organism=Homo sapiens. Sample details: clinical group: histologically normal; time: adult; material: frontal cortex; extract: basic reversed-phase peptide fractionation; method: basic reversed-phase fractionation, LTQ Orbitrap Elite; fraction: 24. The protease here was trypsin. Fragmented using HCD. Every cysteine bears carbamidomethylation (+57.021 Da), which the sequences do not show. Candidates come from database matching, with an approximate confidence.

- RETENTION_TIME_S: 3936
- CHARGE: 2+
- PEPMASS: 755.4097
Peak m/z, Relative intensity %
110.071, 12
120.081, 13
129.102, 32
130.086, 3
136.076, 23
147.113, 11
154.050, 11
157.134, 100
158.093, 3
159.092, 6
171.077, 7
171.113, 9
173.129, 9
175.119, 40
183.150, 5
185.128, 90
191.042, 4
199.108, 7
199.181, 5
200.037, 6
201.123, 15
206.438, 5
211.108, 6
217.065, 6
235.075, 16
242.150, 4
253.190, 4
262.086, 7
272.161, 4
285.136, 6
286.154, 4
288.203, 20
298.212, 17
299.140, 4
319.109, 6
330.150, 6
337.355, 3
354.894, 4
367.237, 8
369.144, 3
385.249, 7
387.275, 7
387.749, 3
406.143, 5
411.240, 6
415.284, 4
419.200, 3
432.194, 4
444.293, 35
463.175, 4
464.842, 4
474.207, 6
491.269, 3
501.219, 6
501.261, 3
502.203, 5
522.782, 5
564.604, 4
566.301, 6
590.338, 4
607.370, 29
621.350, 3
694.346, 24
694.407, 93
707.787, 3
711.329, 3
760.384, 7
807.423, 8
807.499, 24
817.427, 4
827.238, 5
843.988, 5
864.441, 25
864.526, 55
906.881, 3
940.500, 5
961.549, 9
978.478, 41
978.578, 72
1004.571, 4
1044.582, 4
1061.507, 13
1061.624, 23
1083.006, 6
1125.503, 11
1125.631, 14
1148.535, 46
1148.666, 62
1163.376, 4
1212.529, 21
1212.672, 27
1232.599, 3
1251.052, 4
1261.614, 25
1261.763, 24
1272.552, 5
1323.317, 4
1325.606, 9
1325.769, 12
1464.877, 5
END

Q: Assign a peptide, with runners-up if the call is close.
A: AILSM[Oxidation]NGLSYGVIR (prob. 0.99)

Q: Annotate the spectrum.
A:
mz,ion
157.13,a2
185.13,b2
175.12,y1
444.29,y4
136.08,Imm-Y
288.20,y2
298.21,b3
367.24,b4-H2O
387.28,y3
385.25,b4
319.11,internal M[Oxidation]NG
432.19,internal M[Oxidation]NGL
158.09,y1-NH3

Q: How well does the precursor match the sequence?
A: Theory gives m/z 755.4083; the error is then +1.8 ppm.

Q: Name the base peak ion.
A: The ion a2 gives the peak at m/z 157.134; it corresponds to the first 2 residues (AI), charge 1+, minus CO.